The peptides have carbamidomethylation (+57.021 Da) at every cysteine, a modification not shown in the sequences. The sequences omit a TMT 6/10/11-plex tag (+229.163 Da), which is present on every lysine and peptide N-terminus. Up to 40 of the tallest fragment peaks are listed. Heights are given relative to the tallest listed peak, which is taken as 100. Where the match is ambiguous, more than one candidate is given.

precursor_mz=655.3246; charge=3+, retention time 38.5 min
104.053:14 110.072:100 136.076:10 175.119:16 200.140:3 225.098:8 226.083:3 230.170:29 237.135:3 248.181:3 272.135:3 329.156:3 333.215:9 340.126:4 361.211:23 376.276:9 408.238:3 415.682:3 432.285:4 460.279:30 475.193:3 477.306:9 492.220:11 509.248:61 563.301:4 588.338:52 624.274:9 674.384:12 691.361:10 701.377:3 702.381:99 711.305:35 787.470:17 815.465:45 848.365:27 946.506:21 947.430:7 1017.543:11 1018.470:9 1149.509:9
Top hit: MVQNLMAVHSDYGNR [0.99]
Intensity explained: 93% | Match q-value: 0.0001 | Protein's organism: Danio rerio
Peak assignments:
  104.053 imm M
  110.072 imm H
  136.076 imm Y
  175.119 y1
  225.098 internal HS
  230.170 cleaved tag
  237.135 internal VH
  272.135 y2-17
  329.156 y3-17
  333.215 a1
  340.126 internal HSD
  361.211 b1
  415.682 y7-18^2
  432.285 a2
  460.279 b2
  492.220 y4-17
  509.248 y4
  588.338 b3
  624.274 y5
  674.384 a4
  702.381 b4
  711.305 y6
  787.470 a5
  815.465 b5
  848.365 y7
  946.506 b6
  947.430 y8
  1017.543 b7
  1018.470 y9
  1149.509 y10

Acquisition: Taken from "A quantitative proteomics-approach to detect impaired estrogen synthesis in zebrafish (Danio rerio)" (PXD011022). The sample under study is from Danio rerio. Conditions of this sample: material: liver; time: 21 days exposure. Enzymatic digestion was performed using trypsin. Spectrometer: Q Exactive.